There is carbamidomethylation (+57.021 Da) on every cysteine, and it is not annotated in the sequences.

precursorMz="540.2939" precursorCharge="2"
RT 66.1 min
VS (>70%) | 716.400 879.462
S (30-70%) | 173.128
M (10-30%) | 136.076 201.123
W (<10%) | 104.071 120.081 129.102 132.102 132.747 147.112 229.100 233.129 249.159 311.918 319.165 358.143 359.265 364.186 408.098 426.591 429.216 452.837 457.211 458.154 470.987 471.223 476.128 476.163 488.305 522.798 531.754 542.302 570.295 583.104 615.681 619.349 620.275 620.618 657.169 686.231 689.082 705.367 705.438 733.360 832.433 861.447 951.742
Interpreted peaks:
mz,ion
147.112,y1 +K
359.265,y3 +VL
488.305,y4 +E
619.349,y5 +M
716.400,y6 +P
879.462,y7 +Y
201.123,b2 +SI
364.186,b3 +Y
129.102,y1-H2O
861.447,y7-H2O
173.128,a2
229.100,int(PM)
358.143,int(PME)
457.211,int(PMEV)
570.295,int(PMEVL)
136.076,immonium Y
Shortlist:
1. SIYPMEVLK (prob. 99%)
Chemical formula: C50H82N10O14S
Precursor error: -0.0 ppm
Backbone bonds with an ion: 6 of 8
Source protein: Mitochondrial adenyl nucleotide antiporter SLC25A25 (SLC25A25, Q6KCM7)
Residues: 297-305
Species: Homo sapiens
Measured neutral mass: 1078.573 Da
Stretches of unproven order: S1-I2, V7-L8

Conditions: Species: Homo sapiens. Detergent lysis, W6/32 anti-HLA class I immunoprecipitation, acid elution, reversed-phase prefractionation pooled into two fractions (odd/even), nano-UPLC-MS/MS on Orbitrap Fusion Lumos, unspecific cleavage, label-free. These peptides were analyzed without prior protease digestion. Instrument | Orbitrap Fusion Lumos.